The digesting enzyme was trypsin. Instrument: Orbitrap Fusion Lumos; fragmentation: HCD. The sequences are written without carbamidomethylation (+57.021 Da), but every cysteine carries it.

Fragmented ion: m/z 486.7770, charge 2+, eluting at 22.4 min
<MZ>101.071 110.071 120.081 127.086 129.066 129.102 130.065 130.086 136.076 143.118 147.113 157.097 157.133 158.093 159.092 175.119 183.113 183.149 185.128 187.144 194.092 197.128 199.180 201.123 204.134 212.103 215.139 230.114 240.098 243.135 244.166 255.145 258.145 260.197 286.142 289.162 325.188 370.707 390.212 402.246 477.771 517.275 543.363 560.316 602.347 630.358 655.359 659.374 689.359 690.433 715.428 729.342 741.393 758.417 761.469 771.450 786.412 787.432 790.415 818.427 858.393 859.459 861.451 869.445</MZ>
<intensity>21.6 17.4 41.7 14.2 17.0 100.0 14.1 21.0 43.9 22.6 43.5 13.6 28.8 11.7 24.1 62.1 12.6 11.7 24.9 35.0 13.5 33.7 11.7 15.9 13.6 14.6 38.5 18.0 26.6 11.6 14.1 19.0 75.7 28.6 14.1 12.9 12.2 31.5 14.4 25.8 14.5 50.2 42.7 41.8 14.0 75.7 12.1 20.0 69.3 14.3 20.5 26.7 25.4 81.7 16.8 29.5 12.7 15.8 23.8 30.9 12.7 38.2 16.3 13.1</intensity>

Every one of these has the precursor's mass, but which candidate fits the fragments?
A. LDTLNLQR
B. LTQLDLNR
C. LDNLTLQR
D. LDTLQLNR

LTQLDLNR, choice B.

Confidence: 99%
Labelled peaks: 175.119 -> y1 +R, 289.162 -> y2 +N, 402.246 -> y3 +L, 517.275 -> y4 +D, 630.358 -> y5 +L, 758.417 -> y6 +Q, 859.459 -> y7 +T, 215.139 -> b2 +LT, 158.093 -> y1-NH3, 741.393 -> y6-NH3, 370.707 -> y6-H2O++, 197.128 -> b2-H2O, 325.188 -> b3-H2O, 187.144 -> a2, 477.771 -> parent-H2O++, 101.071 -> immonium Q